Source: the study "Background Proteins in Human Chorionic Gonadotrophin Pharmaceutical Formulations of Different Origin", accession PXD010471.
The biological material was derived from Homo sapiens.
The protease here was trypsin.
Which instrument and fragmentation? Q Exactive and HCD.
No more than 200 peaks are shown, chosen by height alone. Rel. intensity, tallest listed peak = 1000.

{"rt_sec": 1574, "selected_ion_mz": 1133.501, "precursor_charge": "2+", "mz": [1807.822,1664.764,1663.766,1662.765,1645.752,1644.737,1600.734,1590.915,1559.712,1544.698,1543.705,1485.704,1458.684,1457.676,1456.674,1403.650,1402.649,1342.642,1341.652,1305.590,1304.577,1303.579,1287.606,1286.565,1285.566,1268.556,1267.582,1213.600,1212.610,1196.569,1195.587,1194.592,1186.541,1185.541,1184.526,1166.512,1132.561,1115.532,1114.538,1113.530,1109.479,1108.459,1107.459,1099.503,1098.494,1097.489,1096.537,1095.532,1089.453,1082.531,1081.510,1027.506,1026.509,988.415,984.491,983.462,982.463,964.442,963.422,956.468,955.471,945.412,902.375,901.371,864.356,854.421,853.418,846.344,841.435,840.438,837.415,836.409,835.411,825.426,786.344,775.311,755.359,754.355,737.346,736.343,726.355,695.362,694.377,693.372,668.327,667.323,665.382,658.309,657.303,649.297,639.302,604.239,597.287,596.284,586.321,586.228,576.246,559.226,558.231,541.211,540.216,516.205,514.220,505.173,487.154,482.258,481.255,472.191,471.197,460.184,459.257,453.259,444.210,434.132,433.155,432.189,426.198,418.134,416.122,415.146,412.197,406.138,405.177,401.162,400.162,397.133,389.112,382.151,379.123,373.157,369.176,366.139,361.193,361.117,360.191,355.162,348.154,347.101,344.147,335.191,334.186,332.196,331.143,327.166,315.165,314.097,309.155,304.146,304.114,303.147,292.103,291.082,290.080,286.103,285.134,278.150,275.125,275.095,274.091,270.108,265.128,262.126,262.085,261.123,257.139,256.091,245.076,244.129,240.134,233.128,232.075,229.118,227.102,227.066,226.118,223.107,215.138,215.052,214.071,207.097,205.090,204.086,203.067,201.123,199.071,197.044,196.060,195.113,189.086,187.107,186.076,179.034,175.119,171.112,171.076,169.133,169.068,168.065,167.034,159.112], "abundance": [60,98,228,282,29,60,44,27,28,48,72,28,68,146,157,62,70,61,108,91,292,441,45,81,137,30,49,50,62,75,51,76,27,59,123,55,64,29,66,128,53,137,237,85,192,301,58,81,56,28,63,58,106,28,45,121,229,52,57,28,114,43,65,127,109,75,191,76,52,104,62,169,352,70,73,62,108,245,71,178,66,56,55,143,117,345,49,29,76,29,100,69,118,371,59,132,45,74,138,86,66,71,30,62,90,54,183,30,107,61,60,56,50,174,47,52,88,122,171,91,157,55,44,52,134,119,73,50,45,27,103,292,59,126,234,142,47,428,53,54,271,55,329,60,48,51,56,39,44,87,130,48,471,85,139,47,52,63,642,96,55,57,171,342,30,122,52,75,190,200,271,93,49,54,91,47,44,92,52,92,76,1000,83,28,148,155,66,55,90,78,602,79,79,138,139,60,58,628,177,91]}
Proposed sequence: VAC(+57.02)EGSPYVPVHFDASVEDST
ID confidence: 90%
Modifications: carbamidomethylation on C3; Monoisotopic mass: 2264.9896 Da; Intensity explained: 16%; Bond coverage: 8 of 20; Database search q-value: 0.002; Source protein: Ribonuclease pancreatic (RNASE1, P07998)
Ions assigned: 171.112: b(2); 189.086: y(2)-H2O; 207.097: y(2); 303.147: a(3); 304.114: y(3)-H2O; 331.143: b(3); 432.189: a(4); 433.155: y(4)-H2O; 460.184: b(4); 576.246: a(6); 586.228: b(6)-H2O; 604.239: b(6); 846.344: b(8)-H2O; 864.356: b(8); 945.412: b(9)-H2O; 963.422: b(9); 1089.453: y(10)-H2O; 1107.459: y(10); 1108.459: y(10) iso1; 1285.566: y(12)-H2O; 1286.565: y(12)-H2O iso1; 1303.579: y(12); 1304.577: y(12) iso1; 1305.590: y(12) iso2; 1402.649: y(13); 1403.650: y(13) iso1; 1662.765: y(15); 1663.766: y(15) iso1; 1664.764: y(15) iso2